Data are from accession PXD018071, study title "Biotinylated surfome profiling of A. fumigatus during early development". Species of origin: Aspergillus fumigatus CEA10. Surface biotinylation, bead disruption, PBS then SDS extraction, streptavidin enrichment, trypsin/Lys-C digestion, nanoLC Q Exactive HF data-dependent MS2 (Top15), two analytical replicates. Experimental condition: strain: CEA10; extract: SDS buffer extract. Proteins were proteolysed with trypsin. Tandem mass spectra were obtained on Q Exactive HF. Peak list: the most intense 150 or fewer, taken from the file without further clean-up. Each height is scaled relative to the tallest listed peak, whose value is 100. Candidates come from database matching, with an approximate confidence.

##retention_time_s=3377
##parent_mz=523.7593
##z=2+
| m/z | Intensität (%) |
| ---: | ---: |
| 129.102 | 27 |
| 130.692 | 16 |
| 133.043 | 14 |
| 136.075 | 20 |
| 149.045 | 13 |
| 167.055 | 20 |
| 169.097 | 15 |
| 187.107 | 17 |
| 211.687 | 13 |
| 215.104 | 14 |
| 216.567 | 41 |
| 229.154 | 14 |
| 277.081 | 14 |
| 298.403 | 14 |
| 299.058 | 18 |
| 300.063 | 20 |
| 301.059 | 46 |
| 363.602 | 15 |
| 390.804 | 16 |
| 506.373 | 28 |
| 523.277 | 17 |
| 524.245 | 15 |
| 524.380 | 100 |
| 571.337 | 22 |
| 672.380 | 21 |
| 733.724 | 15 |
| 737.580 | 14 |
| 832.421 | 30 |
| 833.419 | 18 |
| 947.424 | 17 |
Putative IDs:
  VDC[Carbamidomethyl]TWRPL - 0.99
Mods: carbamidomethylation on C3
Intensity explained: 25%
Bond coverage: 5 of 7
Source protein: Uncharacterized protein (KXV57_000753, A0A229XM45)
Organism: Aspergillus fumigatus
Observed mass: 1045.504 Da
Ions assigned:
229.154: y2
571.337: y4
672.380: y5
832.421: y6
947.424: y7
215.104: b2
187.107: a2
133.043: C(cam) immonium
833.419: y6 isotope